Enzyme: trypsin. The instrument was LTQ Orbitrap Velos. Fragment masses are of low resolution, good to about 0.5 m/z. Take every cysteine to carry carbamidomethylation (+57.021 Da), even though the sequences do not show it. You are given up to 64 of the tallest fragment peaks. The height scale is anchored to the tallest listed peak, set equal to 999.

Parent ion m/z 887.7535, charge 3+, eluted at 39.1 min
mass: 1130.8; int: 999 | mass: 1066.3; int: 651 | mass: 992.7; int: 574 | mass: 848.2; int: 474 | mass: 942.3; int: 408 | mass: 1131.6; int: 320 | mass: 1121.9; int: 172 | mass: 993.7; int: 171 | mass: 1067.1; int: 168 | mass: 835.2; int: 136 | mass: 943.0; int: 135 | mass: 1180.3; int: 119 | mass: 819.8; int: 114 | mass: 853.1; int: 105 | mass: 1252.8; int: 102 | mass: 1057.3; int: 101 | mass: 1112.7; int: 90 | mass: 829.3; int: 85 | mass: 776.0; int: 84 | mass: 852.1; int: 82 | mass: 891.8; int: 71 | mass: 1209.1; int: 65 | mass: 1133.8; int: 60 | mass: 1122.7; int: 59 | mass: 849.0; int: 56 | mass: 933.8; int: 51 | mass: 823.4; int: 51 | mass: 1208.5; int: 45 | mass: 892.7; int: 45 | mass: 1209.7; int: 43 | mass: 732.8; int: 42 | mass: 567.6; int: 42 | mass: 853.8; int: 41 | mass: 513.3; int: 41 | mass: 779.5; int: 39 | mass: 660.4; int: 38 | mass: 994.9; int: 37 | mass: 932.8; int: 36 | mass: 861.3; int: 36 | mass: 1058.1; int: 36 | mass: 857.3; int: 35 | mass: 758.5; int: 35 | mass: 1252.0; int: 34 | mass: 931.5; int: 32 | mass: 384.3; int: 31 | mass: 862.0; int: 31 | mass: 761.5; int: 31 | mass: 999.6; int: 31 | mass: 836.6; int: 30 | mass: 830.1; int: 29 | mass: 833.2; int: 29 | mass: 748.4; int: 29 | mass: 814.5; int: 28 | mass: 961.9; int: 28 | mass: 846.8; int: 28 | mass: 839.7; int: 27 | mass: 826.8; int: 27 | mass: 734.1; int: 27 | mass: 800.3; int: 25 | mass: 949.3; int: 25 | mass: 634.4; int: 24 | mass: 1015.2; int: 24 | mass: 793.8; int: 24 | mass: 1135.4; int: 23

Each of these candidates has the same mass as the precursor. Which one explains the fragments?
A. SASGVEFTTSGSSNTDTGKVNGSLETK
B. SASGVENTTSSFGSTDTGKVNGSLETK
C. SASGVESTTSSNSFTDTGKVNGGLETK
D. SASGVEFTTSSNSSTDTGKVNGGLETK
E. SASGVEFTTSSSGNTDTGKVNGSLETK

It's A: SASGVEFTTSGSSNTDTGKVNGSLETK.

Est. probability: 99%
Fragment annotation: 634.4 y6, 748.4 y7, 776.0 y15++, 779.5 b8, 819.8 y16++, 829.3 y8-H2O or y25-H2O+++, 835.2 y25+++ or b18-H2O++, 848.2 y17++, 853.1 y26-H2O+++ or y26-NH3+++, 942.3 y19++, 992.7 y20++, 1057.3 y21-H2O++, 1066.3 y21++, 1121.9 y22-H2O++ or y22-NH3++, 1130.8 y22++, 1180.3 y23++